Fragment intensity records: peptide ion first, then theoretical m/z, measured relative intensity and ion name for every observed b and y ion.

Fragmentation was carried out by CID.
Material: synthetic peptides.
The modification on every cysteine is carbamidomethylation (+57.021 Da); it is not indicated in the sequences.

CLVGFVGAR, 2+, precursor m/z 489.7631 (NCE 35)
175.119	2	y1
246.156	51	y2
274.122	46	b2
275.161	6	y5²⁺
303.178	17	y3
353.206	3	y7²⁺
373.190	61	b3
402.246	21	y4
409.748	1	y8²⁺
430.212	5	b4
549.314	14	y5
577.280	9	b5
606.336	99	y6
676.349	8	b6
705.404	100	y7
733.370	2	b7
804.407	2	b8
818.488	1	y8

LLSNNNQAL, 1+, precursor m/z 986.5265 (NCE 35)
314.207	3	b3
331.198	1	y3
428.250	8	b4
445.241	5	y4
542.293	21	b5
559.283	11	y5
656.336	25	b6
673.326	25	y6
760.358	100	y7
784.395	60	b7
855.432	99	b8
873.442	10	y8

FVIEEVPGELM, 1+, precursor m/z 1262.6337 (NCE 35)
489.271	1	b4
546.259	100	y5
618.313	5	b5
645.328	14	y6
717.382	31	b6
774.370	2	y7
814.435	2	b7
871.456	3	b8
903.413	2	y8
1000.499	59	b9
1016.497	1	y9
1113.583	74	b10
1115.565	1	y10

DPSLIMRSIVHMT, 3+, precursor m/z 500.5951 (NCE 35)
213.087	16	b2
244.120	1	y4²⁺
251.106	2	y2
300.119	7	b3
344.178	1	y6²⁺
388.165	3	y3
407.218	11	b7²⁺
413.203	7	b4
422.229	7	y7²⁺
450.734	4	b8²⁺
487.233	36	y4
487.749	36	y8²⁺
507.276	4	b9²⁺
526.287	6	b5
544.291	54	y9²⁺
556.810	1	b10²⁺
600.833	37	y10²⁺
625.340	14	b11²⁺
644.349	100	y11²⁺
657.328	2	b6
687.349	6	y6
690.860	3	b12²⁺
692.876	4	y12²⁺
813.429	1	b7
843.451	1	y7
900.461	3	b8
974.491	1	y8
1013.545	1	b9
1087.575	1	y9
1112.613	1	b10
1287.691	1	y11

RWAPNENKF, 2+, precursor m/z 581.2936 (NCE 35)
166.086	1	y1
256.142	1	b4²⁺
269.137	1	y4²⁺
294.181	7	y2
313.164	1	b5²⁺
326.158	1	y5²⁺
343.188	11	b2
377.685	2	b6²⁺
408.224	14	y3
410.203	1	y7²⁺
414.225	100	b3
434.707	3	b7²⁺
498.754	8	b8²⁺
503.243	1	y8²⁺
511.278	4	b4
537.267	4	y4
625.320	22	b5
651.310	1	y5
748.362	15	y6
754.363	63	b6
819.400	3	y7
868.406	50	b7
996.501	11	b8
1005.479	3	y8

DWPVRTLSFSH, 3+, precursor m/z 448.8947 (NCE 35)
156.077	1	y1
239.108	1	y4²⁺
243.109	1	y2
295.650	1	y5²⁺
302.114	14	b2
327.672	1	b5²⁺
346.174	1	y6²⁺
378.195	1	b6²⁺
390.177	1	y3
399.166	1	b3
424.225	1	y7²⁺
473.759	2	y8²⁺
477.209	3	y4
478.253	1	b8²⁺
498.235	1	b4
522.285	100	y9²⁺
551.788	1	b9²⁺
590.293	1	y5
595.304	1	b10²⁺
615.325	1	y10²⁺
654.336	1	b5
691.341	1	y6
755.383	1	b6
847.442	1	y7
868.468	1	b7
946.510	1	y8
955.500	1	b8
1102.568	1	b9

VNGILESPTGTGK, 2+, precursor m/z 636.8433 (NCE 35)
204.134	2	y2
214.119	4	b2
271.140	9	b3
305.182	1	y3
324.172	1	y7²⁺
362.203	2	y4
384.224	12	b4
445.235	1	y9²⁺
463.251	1	y5
497.308	8	b5
501.777	1	y10²⁺
530.288	3	y11²⁺
560.304	17	y6
587.309	3	y12²⁺
626.351	7	b6
647.336	40	y7
713.383	4	b7
776.378	53	y8
810.436	1	b8
889.463	100	y9
911.483	2	b9
968.505	1	b10
1002.547	5	y10
1059.568	16	y11
1069.552	4	b11
1126.574	1	b12
1173.611	1	y12

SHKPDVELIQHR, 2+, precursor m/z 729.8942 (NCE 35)
225.098	14	b2
312.178	2	y2
332.674	1	b6²⁺
353.193	11	b3
397.196	1	b7²⁺
398.227	1	y6²⁺
440.236	4	y3
450.246	1	b4
505.275	1	y8²⁺
553.320	5	y4
553.801	5	y9²⁺
565.273	5	b5
574.309	1	b10²⁺
617.849	49	y10²⁺
664.341	4	b6
666.405	9	y5
686.378	7	y11²⁺
793.384	3	b7
795.447	6	y6
894.516	10	y7
906.468	3	b8
1009.543	3	y8
1019.552	4	b9
1106.595	100	y9
1147.611	1	b10
1234.690	8	y10
1284.670	3	b11